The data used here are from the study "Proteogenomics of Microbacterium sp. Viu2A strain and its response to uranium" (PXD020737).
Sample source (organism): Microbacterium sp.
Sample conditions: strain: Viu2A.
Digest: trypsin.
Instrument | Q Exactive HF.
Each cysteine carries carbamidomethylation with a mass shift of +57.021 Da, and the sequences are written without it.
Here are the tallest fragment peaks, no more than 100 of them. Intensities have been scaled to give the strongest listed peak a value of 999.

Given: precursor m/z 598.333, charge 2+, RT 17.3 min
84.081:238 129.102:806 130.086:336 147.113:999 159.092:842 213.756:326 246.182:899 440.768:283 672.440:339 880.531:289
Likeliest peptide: WEAHKAQVVK
Posterior probability: 0.90
PTMs: none
Elemental formula: C55H86N16O14
Theoretical neutral mass: 1194.6509 Da
Fragment ions:
84.081 → immonium K-NH3
129.102 → y1-H2O
130.086 → y1-NH3
147.113 → y1
159.092 → immonium W
246.182 → y2
440.768 → y8++
672.440 → y6
880.531 → y8